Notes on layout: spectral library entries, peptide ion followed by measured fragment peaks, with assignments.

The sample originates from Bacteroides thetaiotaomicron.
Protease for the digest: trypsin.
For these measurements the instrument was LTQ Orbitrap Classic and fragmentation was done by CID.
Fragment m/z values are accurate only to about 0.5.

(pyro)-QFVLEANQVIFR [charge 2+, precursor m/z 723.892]
1272.40  42 = b11
1125.39  100 = b10
1108.46  4 = b10-NH3
1089.70  4 = y9
1012.46  58 = b9
995.68  3
994.82  3
984.59  3 = a9
979.92  3
978.84  15
976.58  39 = y8
969.40  3
961.69  4
959.62  3 = y8-NH3
940.22  2
922.52  12
921.86  9
913.42  29 = b8
905.63  3
904.79  3
878.45  5
847.53  58 = y7
830.56  5 = y7-NH3
823.64  3
822.84  18
821.95  30
808.31  3
802.41  3
790.39  6
785.42  4 = b7
776.47  32 = y6
774.67  6
773.75  3
715.33  15
714.19  7
712.19  4
711.34  8
710.62  5
709.55  3
707.73  4
706.57  8
705.54  5
702.75  2
685.26  15
671.23  16 = b6
662.55  13 = y5
657.33  7
650.36  3
620.38  3
619.35  5
600.25  27 = b5
594.97  5 = y10(2+)
545.35  16 = y9(2+)
536.71  3
534.44  31 = y4
507.48  2
506.37  3
471.12  14 = b4
443.04  4
435.34  46 = y3
358.24  5 = b3
322.25  57 = y2
314.24  2
243.09  3
Assignment confidence: secure, 99%

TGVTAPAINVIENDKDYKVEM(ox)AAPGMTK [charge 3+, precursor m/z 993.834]
1638.78  3 = b16
1417.36  1
1362.37  20
1361.68  12 = y25(2+)
1353.48  2
1341.67  2 = y12
1330.50  2
1329.71  1
1311.86  11
1311.22  7 = y24(2+)
1279.61  1
1277.78  1
1276.33  100
1275.69  73 = y23(2+)
1267.43  12
1244.81  1
1244.02  11
1227.45  4 = y22(2+)
1224.36  6 = b23(2+)
1209.67  1
1192.24  2
1191.57  1
1135.77  7
1135.11  4 = y20(2+)
1078.27  2
1050.50  2
1028.83  3 = y18(2+)
1015.12  1
982.23  3
976.44  2
975.48  2
972.98  12
972.30  4 = y17(2+)
966.85  2
965.85  1
961.27  1
951.48  2 = y9
941.46  9 = y26(3+)
935.46  1
908.49  24 = y25(3+)
907.65  2
902.49  1
887.10  2
874.84  9 = y24(3+)
851.14  17
829.91  1
822.35  2
793.63  1
793.01  2
671.65  7
533.35  5 = y5
430.26  3 = b5
412.30  5
394.23  1
366.26  1
Assignment confidence: probable, 95%